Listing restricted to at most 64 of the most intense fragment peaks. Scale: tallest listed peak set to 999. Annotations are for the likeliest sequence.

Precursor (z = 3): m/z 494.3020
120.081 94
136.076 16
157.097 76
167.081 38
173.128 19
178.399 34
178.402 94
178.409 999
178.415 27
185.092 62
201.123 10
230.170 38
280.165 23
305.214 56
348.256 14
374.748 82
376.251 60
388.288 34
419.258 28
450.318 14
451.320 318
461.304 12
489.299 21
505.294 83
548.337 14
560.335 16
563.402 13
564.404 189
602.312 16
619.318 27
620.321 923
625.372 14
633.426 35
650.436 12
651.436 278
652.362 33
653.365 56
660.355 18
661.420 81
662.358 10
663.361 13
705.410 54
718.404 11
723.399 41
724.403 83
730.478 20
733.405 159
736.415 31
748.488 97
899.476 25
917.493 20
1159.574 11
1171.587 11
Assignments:
int(PS-28): 157.097
int(PS-18): 167.081
int(SL-28): 173.128
int(PS): 185.092
int(SL): 201.123
intact tag: 305.214
a(1): 348.256
y(4)^2: 374.748
b(1): 376.251
y(1): 451.320
b(2): 505.294
y(2): 564.404
b(3)-18: 602.312
b(3): 620.321
y(3)-18: 633.426
y(3): 651.436
a(4): 705.410
y(4)-18: 730.478
b(4): 733.405
y(4): 748.488
b(6)-18: 899.476
b(6): 917.493
Peptide call: [+304.2071]-AEDIPSLK[+304.2071] (confident)
Formula: C54[13C]14H115N11[15N]4O20
Calculated monoisotopic mass: 1479.8794 Da
Error: +3.2 ppm
Matched intensity: 58%
Bond coverage: 7 of 7
Taxon: Homo sapiens
Measured neutral mass: 1479.884 Da
Order not fixed by the main ion series: none

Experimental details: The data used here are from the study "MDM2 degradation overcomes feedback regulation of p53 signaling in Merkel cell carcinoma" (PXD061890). Organism(s): Homo sapiens. Peptides were produced with trypsin as the protease. Note that the data were acquired on Orbitrap Fusion Lumos with HCD fragmentation.